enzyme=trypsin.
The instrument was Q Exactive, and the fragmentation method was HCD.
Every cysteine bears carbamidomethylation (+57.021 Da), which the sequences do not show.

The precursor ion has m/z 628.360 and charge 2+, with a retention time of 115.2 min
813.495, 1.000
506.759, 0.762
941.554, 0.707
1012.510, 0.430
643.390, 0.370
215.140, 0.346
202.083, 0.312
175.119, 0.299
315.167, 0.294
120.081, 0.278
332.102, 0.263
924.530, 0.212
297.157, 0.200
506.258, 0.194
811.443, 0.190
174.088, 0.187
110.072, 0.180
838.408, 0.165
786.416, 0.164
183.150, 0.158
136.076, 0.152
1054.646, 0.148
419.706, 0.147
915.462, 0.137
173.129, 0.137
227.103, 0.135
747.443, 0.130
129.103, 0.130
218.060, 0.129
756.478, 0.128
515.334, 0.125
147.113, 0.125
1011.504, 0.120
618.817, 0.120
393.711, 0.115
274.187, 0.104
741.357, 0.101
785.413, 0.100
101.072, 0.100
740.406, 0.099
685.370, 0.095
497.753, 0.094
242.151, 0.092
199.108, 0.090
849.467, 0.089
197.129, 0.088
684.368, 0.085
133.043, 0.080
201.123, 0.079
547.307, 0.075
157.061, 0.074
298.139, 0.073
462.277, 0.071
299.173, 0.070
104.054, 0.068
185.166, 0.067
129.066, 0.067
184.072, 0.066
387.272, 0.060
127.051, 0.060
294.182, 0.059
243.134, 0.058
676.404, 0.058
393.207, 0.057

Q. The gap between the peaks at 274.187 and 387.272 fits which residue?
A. That is a gap of 113.085, so it matches leucine or isoleucine (L/I) (residue mass 113.084).

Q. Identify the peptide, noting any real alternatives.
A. NSLQGIQQLVR
Reliability: 99%

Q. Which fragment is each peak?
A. 175.119 y1 | 274.187 y2 | 387.272 y3 | 515.334 y4 | 643.390 y5 | 756.478 y6 | 813.495 y7 | 941.554 y8 | 1054.646 y9 | 202.083 b2 | 315.167 b3 | 924.530 y8-NH3 | 184.072 b2-H2O | 297.157 b3-H2O | 298.139 b3-NH3 | 174.088 a2 | 299.173 int(LQG) | 101.072 Q immonium

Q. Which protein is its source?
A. Nuclear pore complex protein Nup155 (NUP155, F1NPS0, Gallus gallus), residues 775 to 785.

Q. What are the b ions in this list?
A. b2 and b3.

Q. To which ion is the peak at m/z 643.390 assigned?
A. m/z 643.390: y5, the last 5 residues (QQLVR), charge 1+.